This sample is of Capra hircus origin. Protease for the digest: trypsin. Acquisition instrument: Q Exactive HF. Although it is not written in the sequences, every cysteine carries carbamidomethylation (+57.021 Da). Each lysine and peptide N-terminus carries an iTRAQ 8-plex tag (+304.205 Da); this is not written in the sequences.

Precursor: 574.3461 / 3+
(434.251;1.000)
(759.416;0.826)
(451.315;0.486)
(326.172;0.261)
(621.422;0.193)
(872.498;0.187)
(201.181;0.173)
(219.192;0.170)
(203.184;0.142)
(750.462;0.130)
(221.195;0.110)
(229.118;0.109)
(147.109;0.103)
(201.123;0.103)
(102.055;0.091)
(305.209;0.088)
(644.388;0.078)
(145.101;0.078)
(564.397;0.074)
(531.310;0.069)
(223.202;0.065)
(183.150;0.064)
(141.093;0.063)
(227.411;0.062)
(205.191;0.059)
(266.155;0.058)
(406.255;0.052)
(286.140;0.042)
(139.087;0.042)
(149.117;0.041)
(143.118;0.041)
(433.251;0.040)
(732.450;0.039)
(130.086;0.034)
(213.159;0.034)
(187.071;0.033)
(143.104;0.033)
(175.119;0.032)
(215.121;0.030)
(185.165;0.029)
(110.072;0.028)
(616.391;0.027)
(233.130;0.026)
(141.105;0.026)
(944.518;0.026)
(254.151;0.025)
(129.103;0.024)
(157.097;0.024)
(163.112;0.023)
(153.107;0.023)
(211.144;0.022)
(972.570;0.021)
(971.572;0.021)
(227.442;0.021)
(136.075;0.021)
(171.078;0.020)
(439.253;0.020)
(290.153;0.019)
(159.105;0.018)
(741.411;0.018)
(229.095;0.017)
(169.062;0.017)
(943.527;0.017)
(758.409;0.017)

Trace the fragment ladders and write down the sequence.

The neutral mass calculated from the precursor m/z 574.3461 and charge 3+ is 1720.016 Da.

y ladder from the C-terminus, baseline water + proton = 19.018:
y1 451.315: +432.297 = K(+304.21)
y2 564.397: +113.082 = L/I
y3 621.422: +57.025 = G
y4 750.462: +129.040 = E
Taking the last y ion from MH+ leaves 970.56 = a gap that this step does not resolve

Starting from a proton (1.007), the b series reads from the N-terminus:
b1 434.251: +433.244 = E with the terminal +304.21
b2 531.310: +97.059 = P
b3 644.388: +113.078 = L/I
b4 759.416: +115.028 = D
b5 872.498: +113.082 = L/I
b6 971.572: +99.074 = V

The matched peptide is EPIDIVEGIK, calculated mass 1720.023 Da. These steps cannot tell L from I.

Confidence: 99%
Labelled peaks:
ion	m/z
E immonium	102.055
internal EG-H2O	169.062
internal PI-CO	183.150
internal IV-CO	185.165
internal EG	187.071
internal ID-CO	201.123
internal PI	211.144
internal IV	213.159
internal ID	229.118
internal VEG	286.140
tag ion	305.209
internal PID	326.172
a1	406.255
b1	434.251
internal PIDI	439.253
y1	451.315
b2	531.310
y2	564.397
a3	616.391
y3	621.422
b3	644.388
y4-H2O	732.450
b4-H2O	741.411
y4	750.462
b4	759.416
b5	872.498
b6	971.572
b6+i	972.570